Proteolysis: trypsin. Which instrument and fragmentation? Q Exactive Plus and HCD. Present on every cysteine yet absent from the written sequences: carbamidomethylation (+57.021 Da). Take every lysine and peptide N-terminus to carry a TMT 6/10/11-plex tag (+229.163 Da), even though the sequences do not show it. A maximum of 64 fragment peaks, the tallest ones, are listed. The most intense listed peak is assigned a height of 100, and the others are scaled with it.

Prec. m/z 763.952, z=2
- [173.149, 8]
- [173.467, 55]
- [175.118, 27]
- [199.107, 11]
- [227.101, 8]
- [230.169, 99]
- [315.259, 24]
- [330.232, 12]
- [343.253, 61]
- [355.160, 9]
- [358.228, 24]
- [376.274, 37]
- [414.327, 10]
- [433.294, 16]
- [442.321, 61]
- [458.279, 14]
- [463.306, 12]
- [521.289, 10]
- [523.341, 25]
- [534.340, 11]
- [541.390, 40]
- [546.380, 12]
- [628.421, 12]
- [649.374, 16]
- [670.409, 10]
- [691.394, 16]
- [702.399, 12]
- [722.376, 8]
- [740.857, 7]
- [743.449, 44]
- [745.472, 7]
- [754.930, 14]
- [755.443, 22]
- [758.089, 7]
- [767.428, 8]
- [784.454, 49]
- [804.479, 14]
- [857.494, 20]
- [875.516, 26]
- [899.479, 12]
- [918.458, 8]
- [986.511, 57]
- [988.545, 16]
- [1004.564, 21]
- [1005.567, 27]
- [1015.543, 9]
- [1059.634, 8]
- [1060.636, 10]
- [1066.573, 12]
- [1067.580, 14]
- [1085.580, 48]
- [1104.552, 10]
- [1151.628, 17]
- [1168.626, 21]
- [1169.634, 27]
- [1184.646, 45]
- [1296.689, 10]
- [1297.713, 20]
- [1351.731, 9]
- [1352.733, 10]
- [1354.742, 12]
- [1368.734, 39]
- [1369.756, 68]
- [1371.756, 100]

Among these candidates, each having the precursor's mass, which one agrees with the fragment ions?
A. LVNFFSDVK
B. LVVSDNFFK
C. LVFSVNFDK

Answer B: LVVSDNFFK. Matched ions (b and y): 6 for A, 16 for B and 6 for C.

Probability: 99%
Peak labels:
376.274	y1
523.341	y2
670.409	y3
784.454	y4
899.479	y5
986.511	y6
1085.580	y7
1184.646	y8
343.253	b1
442.321	b2
541.390	b3
628.421	b4
743.449	b5
857.494	b6
1004.564	b7
1151.628	b8
767.428	y4-NH3
315.259	a1
414.327	a2
755.443	p-NH3++
230.169	tag ion
Likely interfering peptide: QYGLLALAYER, charge 2, m/z 763.43; its peaks: y1 175.118, b2 521.289, b4 691.394, y6 722.376, b5 804.479, b6 875.516, y9 1005.567, b8 1059.634, y10 1168.626